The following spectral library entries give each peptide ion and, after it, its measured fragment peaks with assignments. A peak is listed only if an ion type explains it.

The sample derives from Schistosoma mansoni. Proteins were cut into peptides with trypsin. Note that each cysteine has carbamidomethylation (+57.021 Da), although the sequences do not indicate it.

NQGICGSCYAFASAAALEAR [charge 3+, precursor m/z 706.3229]
159.076 4 int AS
175.119 17 y1
191.118 7 int AF-CO
219.114 7 int AF
226.083 5 b2-NH3
243.108 14 b2
243.134 4 int LE
246.156 28 y2
300.131 13 b3
314.171 5 int ALE
375.199 12 y3
413.216 8 b4
488.284 24 y4
559.320 37 y5
630.356 74 y6
701.393 42 y7
788.427 100 y8
841.452 4 y9-H2O
859.321 4 b8-H2O
859.465 75 y9
860.304 8 b8-NH3
877.326 28 b8
988.522 9 y10-H2O
1006.534 53 y10
1040.394 16 b9
1077.565 16 y11
1094.402 18 b10-NH3
1111.429 29 b10
P(correct): 99%